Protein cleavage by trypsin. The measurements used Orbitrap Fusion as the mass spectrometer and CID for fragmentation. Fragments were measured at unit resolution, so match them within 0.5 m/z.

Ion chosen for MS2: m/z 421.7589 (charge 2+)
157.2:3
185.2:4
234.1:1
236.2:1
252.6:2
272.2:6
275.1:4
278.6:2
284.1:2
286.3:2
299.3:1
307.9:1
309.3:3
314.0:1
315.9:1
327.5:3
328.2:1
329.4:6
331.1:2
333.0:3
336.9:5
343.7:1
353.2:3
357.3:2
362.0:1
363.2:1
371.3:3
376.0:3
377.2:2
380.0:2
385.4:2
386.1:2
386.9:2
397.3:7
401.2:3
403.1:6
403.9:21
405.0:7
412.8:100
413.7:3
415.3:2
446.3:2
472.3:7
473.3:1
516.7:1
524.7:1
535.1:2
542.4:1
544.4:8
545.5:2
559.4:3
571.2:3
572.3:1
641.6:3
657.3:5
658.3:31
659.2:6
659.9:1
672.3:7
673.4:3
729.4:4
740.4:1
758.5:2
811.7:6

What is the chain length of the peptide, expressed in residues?
Length: 7 residues.

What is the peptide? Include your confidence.
1. LANFLVR(+10.01) - very likely

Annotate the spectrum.
m/z 397.3: y3
m/z 544.4: y4
m/z 658.3: y5
m/z 729.4: y6
m/z 446.3: b4
m/z 559.4: b5
m/z 157.2: a2
m/z 412.8: parent-H2O^2+
m/z 545.5: y4 isotope
m/z 659.2: y5 isotope

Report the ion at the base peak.
m/z 412.8 is due to parent-H2O^2+, that is, the whole peptide after loss of water.

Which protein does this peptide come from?
Islet amyloid polypeptide (Iapp, P12968), residues 49 to 55.

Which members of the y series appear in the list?
y3, y4, y5 and y6.

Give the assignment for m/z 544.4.
m/z 544.4 is labelled y4, which refers to the last 4 residues (FLVR), charge 1+.